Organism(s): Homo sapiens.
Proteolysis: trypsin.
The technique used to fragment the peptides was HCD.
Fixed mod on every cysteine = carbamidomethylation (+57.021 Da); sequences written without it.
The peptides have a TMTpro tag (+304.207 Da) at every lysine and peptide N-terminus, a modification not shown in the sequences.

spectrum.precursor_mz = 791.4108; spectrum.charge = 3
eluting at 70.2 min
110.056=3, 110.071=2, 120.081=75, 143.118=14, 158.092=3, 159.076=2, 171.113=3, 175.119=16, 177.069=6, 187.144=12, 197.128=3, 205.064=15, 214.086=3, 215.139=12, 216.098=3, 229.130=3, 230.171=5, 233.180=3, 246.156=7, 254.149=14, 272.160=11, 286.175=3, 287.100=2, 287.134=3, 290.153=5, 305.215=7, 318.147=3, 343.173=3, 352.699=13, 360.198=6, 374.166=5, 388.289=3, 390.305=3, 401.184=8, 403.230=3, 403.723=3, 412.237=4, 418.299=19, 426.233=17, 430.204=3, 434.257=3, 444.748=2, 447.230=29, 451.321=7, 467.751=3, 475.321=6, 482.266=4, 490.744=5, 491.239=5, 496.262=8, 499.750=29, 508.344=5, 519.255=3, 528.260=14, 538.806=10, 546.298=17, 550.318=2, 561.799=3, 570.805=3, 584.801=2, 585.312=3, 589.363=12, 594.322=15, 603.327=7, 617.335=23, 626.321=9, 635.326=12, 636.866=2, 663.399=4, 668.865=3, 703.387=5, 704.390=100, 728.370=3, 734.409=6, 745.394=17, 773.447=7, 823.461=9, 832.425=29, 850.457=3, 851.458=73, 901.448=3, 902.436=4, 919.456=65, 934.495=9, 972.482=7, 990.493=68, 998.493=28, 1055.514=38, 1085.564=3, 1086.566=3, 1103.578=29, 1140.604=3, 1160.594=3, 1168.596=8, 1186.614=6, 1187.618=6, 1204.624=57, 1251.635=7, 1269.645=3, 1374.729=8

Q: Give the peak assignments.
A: imm. F 120.08, int(GI-CO) 143.12, y1-NH3 158.09, int(AS) 159.08, int(GI) 171.11, y1 175.12, int(M(ox)G-CO) 177.07, int(IT-CO) 187.14, int(IT-H2O) 197.13, int(M(ox)G) 205.06, int(IT) 215.14, int(SQ) 216.10, y2-NH3 229.13, y2 246.16, int(GIT-H2O) 254.15, int(GIT) 272.16, int(TLA) 286.18, int(GND) 287.10, int(SQA) 287.13, tag ion 305.22, int(M(ox)GI) 318.15, y3-NH3 343.17, y3 360.20, int(ASSQ) 374.17, a1 390.31, b1 418.30, y4-NH3 430.20, y4 447.23, b2 475.32, y5 546.30, b3 589.36, y6 617.34, b4 704.39, y7-NH3 728.37, y7 745.39, a5 823.46, y8 832.43, b5 851.46, y9-H2O 901.45, y9-NH3 902.44, y9 919.46, b6-CH4SO 934.50, y10-H2O 972.48, y10 990.49, b6 998.49, b7 1055.51, y11-H2O 1085.56, y11-H2O isotope 1086.57, y11 1103.58, a8 1140.60, b8 1168.60, y12-H2O 1186.61, y12-H2O isotope 1187.62, y12 1204.62, b9-H2O 1251.64, b9 1269.65, y14 1374.73

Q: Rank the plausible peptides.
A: LGNDFM(ox)GITLASSQAVSNAR (very strong, 99%)

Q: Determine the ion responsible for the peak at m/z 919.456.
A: The peak at m/z 919.456 is y9: the last 9 residues (SSQAVSNAR), charge 1+.

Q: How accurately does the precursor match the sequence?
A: The error is -0.9 ppm relative to the theoretical m/z of 791.4115.

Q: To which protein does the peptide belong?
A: Glyoxalase domain-containing protein 4 (GLOD4, Q9HC38), residues 97 to 116.